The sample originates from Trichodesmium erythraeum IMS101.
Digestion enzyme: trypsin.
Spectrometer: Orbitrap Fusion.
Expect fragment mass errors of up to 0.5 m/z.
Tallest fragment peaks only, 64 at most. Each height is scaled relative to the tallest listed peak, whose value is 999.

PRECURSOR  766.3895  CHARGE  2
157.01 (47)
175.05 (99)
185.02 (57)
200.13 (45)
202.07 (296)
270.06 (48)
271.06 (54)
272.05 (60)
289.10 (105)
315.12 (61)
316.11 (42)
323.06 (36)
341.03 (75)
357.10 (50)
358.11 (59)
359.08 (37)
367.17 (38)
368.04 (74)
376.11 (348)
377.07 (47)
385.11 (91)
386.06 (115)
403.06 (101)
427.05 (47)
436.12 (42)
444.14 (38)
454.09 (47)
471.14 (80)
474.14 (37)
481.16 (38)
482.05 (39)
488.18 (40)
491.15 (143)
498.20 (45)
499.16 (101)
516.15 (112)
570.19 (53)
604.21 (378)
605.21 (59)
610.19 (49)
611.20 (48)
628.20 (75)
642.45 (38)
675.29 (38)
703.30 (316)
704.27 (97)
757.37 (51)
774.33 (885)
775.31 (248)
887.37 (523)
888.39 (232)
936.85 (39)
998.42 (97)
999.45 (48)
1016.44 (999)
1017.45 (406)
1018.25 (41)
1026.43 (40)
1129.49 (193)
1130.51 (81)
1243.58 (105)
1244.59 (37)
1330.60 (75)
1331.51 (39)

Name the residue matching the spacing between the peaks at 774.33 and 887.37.
Observed 113.04, residue mass 113.08, matched to leucine or isoleucine (L/I).

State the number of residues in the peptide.
14 amino acid residues.

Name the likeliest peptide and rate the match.
SNSNIEIAVLDSNR
Reliability: near certain
Other contenders: nothing close

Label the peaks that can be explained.
1016.44 (y9), 774.33 (y7), 887.37 (y8), 1017.45 (y9 13C), 604.21 (y5), 376.11 (y3), 703.30 (y6), 202.07 (b2), 775.31 (y7 13C), 888.39 (y8 13C), 1129.49 (y10), 491.15 (y4), 386.06 (b4-NH3), 516.15 (b5), 289.10 (y2 or b3), 1243.58 (y11 or b12), 403.06 (b4), 499.16 (b5-NH3), 175.05 (y1), 704.27 (y6 13C), 998.42 (y9-H2O), 385.11 (b4-H2O), 1130.51 (y10 13C), 628.20 (b6-NH3), 1330.60 (y12), 358.11 (y3-H2O), 605.21 (y5 13C), 185.02 (b2-NH3), 377.07 (y3 13C), 157.01 (y1-H2O), 498.20 (b5-H2O), 488.18 (a5), 1331.51 (y12 13C), 444.14 (y8++), 474.14 (y4-NH3)

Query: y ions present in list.
y1, y3, y4, y5, y6, y7, y8, y9, y10 and y12.

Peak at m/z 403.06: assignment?
Ion: b4. m/z: 403.06. Corresponds to the first 4 residues (SNSN), charge 1+.

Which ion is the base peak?
m/z 1016.44 is due to y9, that is, the last 9 residues (EIAVLDSNR), charge 1+.